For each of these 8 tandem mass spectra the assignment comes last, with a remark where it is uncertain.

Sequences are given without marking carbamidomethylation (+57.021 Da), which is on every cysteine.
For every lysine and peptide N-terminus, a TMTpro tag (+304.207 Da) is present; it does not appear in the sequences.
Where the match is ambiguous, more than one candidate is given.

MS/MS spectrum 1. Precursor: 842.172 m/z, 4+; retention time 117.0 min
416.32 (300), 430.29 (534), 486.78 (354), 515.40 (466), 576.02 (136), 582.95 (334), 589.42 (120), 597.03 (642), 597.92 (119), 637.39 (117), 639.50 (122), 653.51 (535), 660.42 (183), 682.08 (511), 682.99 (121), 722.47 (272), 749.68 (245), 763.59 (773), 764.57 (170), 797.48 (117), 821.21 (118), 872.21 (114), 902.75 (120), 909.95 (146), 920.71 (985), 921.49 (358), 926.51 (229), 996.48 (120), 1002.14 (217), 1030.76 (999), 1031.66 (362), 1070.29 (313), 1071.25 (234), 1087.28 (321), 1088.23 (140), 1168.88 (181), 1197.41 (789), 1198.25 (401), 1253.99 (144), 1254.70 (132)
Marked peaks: {"y5": 589.42, "y6": 660.42, "y7": 797.48, "y9": 996.48, "y14++": 821.21, "y15++": 872.21, "y16++": 920.71, "y17++": 1002.14, "y19++": 1087.28, "y20++": 1168.88, "y21++": 1197.41, "y22++": 1253.99, "b4": 722.47, "b5++": 430.29, "b6++": 486.78, "b7++": 515.40, "b8++": 597.03, "b9++": 653.51, "b10++": 682.08, "b11++": 763.59, "b21+++": 902.75, "b14-H2O++": 909.95, "a3": 637.39, "y18++ or b25+++": 1030.76}
Best hit: SCLGHLGYLGYPTLCEQDQAHAITVTR with an M+1 precursor
Confidence: high
Not ruled out: none found
Chemical formula: C140[13C]7H231N39[15N]2O45S2; Organism: Homo sapiens; Residues the ladder does not order: S1-G4, L14-D18, Q19-A20, I23-R27

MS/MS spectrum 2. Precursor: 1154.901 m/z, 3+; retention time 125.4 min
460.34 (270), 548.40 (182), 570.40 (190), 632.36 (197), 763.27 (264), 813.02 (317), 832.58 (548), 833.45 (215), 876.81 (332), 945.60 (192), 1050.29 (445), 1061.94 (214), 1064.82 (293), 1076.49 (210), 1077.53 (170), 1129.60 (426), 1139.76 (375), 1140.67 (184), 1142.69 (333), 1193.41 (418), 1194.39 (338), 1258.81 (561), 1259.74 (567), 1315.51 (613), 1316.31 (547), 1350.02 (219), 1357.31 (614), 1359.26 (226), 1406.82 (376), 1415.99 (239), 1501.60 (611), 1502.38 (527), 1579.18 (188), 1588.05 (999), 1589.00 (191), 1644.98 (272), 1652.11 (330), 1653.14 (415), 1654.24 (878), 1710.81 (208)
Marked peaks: {"y4": 460.34, "y6": 632.36, "y8": 832.58, "y9": 945.60, "y10": 1076.49, "b4": 1139.76, "b4++": 570.40, "b7++": 763.27, "b8++": 813.02, "b12++": 1064.82, "b14++": 1193.41, "b16++": 1315.51, "b17++": 1359.26, "b18++": 1415.99, "b20++": 1501.60, "b22++": 1588.05, "b18-H2O++": 1406.82, "b22-H2O++ or b22-NH3++": 1579.18, "y8 isotope": 833.45, "y10 isotope": 1077.53, "b4 isotope": 1140.67}
Best hit: SWKEPCQ[+0.9840]VQSCQEEMISLGDGDIR with an M+1 precursor
Confidence: moderate
Not ruled out: SWKEPCQVQSCQ[+0.9840]EEMISLGDGDIR with an M+1 precursor (very low); SWKEPCQVQ[+0.9840]SCQEEMISLGDGDIR with an M+1 precursor (very low)
Organism: Homo sapiens

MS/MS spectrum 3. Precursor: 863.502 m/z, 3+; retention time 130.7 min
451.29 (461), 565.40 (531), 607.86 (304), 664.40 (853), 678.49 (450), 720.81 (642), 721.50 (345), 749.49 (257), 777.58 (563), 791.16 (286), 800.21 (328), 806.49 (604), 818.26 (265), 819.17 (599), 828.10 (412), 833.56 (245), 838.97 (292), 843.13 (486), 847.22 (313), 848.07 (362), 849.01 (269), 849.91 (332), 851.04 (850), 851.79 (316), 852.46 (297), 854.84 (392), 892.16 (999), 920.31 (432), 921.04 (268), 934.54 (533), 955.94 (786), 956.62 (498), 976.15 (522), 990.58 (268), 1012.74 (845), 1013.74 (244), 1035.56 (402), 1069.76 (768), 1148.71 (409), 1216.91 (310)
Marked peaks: {"y1": 451.29, "y2": 565.40, "y3": 678.49, "y4": 749.49, "y5": 806.49, "y7": 934.54, "y8": 1035.56, "y9": 1148.71, "y13++": 800.21, "b6": 990.58, "b8++": 607.86, "b9++": 664.40, "b10++": 720.81, "b11++": 777.58, "b12++": 828.10, "b14++": 892.16, "b16++": 955.94, "b17++": 1012.74, "b18++": 1069.76, "y13-H2O++": 791.16}
Best hit: TIQVEN[+0.9840]SHLILTGAGALNK
Confidence: low
Not ruled out: TIQ[+0.9840]VENSHLILTGAGALNK (very low)
Too few site-determining ions to place the modification firmly.
Organism: Homo sapiens

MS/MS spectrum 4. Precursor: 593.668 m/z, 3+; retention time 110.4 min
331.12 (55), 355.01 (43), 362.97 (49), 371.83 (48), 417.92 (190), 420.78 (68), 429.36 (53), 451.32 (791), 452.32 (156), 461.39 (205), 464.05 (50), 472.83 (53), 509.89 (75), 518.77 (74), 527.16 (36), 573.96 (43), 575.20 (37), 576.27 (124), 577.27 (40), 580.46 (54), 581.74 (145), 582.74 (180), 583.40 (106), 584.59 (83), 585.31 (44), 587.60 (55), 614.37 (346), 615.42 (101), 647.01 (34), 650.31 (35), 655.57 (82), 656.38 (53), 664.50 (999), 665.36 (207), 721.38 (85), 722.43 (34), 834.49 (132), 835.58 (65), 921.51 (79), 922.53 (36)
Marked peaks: {"y1": 451.32, "y2": 614.37, "y3++": 371.83, "y4++": 429.36, "y5++": 472.83, "b4": 721.38, "b5": 834.49, "b5++": 417.92, "b6": 921.51, "b6++": 461.39, "b7++": 518.77, "b8++": 582.74, "b9++": 664.50, "b7-H2O++": 509.89, "b9-H2O++": 655.57, "y1 isotope": 452.32, "y2 isotope": 615.42, "b4 isotope": 722.43, "b5 isotope": 835.58, "b6 isotope": 922.53}
Best hit: SISELSDQYK with an M+1 precursor
Confidence: very high
Not ruled out: none found
Chemical formula: C66[13C]14H130N14[15N]4O26; Organism: Homo sapiens; Residues the ladder does not order: S1-E4

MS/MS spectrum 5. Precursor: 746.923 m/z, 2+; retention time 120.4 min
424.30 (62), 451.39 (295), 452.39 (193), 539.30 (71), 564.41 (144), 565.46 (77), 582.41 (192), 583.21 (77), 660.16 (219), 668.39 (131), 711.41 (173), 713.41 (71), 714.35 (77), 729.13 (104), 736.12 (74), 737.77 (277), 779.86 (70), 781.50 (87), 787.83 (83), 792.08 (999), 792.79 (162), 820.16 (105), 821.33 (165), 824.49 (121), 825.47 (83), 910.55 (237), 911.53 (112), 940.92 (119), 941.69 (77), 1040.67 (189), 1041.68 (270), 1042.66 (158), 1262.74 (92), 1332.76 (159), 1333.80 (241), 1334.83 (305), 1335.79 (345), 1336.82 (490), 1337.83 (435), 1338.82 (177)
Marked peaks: {"y1": 451.39, "y2": 582.41, "y3": 711.41, "y4": 824.49, "y6": 1040.67, "b1": 452.39, "b2": 539.30, "b3": 668.39, "b4": 781.50, "b5": 910.55, "b6": 1041.68, "y2-H2O": 564.41, "a1": 424.30, "prec-H2O++": 737.77, "y4 isotope": 825.47, "b5 isotope": 911.53, "b6 isotope": 1042.66}
Best hit: FSELEMK with an M+1 precursor
Confidence: very high
Not ruled out: none found
Chemical formula: C55[13C]14H112N10[15N]4O19S; Organism: Homo sapiens; Residues the ladder does not order: none

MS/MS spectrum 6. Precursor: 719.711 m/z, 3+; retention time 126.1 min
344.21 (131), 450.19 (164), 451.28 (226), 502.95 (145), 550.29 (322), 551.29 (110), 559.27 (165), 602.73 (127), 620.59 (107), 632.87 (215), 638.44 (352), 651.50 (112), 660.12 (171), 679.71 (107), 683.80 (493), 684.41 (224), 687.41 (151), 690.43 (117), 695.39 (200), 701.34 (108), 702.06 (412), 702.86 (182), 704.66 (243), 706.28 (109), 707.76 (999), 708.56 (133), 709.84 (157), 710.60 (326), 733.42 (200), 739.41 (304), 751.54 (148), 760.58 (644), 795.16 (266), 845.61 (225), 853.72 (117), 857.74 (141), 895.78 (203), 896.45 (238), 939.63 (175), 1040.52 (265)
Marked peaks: {"y4": 450.19, "y6": 638.44, "y7": 739.41, "y10": 1040.52, "b4": 687.41, "b9++": 602.73, "b11++": 709.84, "b12++": 760.58, "b10-H2O++": 651.50, "b12-H2O++": 751.54, "b13-H2O++": 795.16, "b14-H2O++": 845.61, "b16-H2O++": 939.63}
Best hit: VALVN[+0.9840]DSLSDVTSTTSSR
Confidence: high
Not ruled out: none found
Chemical formula: C83[13C]7H154N22[15N]2O36; Organism: Homo sapiens; Residues the ladder does not order: V1-V4, N5-L8, D10-V11, S13-T14, T15-R18

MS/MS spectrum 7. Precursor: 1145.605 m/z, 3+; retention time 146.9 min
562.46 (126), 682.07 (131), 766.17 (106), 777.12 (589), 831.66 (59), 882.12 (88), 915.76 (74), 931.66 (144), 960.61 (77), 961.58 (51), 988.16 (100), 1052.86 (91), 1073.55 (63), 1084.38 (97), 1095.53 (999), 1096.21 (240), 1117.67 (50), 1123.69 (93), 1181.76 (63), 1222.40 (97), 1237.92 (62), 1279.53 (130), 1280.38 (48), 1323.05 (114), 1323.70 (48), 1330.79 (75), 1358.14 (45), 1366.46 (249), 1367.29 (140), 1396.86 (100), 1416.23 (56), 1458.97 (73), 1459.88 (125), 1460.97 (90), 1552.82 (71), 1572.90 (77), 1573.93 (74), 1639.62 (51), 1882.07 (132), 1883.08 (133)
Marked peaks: {"y8": 960.61, "y9": 1073.55, "y11": 1330.79, "y12": 1459.88, "y13": 1572.90, "y16": 1882.07, "b7": 1123.69, "b7++": 562.46, "b10": 1552.82, "b10++": 777.12, "b12++": 882.12, "b13++": 931.66, "b14++": 988.16, "b15++": 1052.86, "b18++": 1237.92, "b19-H2O++ or b19-NH3++": 1279.53, "y8 isotope": 961.58, "y16 isotope": 1883.08}
Best hit: SSRPEFDWQDPLVLEEQLTTDEILIR with an M+1 precursor
Confidence: moderate
Not ruled out: SSRPEFDWQ[+0.9840]DPLVLEEQLTTDEILIR (very low)
Either deamidation, or the instrument picked a heavier isotope.
Organism: Homo sapiens

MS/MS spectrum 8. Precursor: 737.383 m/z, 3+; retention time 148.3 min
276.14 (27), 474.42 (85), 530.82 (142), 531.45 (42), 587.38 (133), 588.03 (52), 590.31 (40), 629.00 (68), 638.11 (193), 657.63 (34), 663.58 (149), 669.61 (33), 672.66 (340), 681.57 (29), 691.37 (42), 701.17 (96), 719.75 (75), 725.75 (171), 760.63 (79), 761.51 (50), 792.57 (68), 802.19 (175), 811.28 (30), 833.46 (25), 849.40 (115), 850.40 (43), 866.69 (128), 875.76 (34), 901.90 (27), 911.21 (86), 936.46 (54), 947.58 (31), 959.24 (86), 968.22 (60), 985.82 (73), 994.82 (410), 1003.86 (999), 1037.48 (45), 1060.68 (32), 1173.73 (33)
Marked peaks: {"y2": 276.14, "y5": 590.31, "y6": 691.37, "y8": 849.40, "y9": 936.46, "y10": 1037.48, "b4": 761.51, "b5": 947.58, "b5++": 474.42, "b6": 1060.68, "b6++": 530.82, "b7": 1173.73, "b7++": 587.38, "b8++": 638.11, "b9++": 681.57, "b11++": 760.63, "b13++": 875.76, "b14++": 911.21, "b15++": 968.22, "b16++": 1003.86, "b8-H2O++": 629.00, "b9-H2O++": 672.66, "b10-H2O++": 701.17, "b12-H2O++": 802.19, "b13-H2O++": 866.69, "b15-H2O++": 959.24, "b16-H2O++": 994.82, "y8 isotope": 850.40}
Best hit: INTQWLLTSGTTEANAW
Confidence: high
Not ruled out: none found
Chemical formula: C93[13C]7H153N23[15N]2O31; Organism: Streptomyces avidinii; Residues the ladder does not order: I1-Q4, G10-T11

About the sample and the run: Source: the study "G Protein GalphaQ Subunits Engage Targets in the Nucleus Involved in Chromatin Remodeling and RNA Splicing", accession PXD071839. The sample was prepared from Homo sapiens. The enzyme used for digestion was trypsin. How were the spectra acquired? On Orbitrap Fusion, using CID. MS2 resolution: low (0.5 m/z tolerance).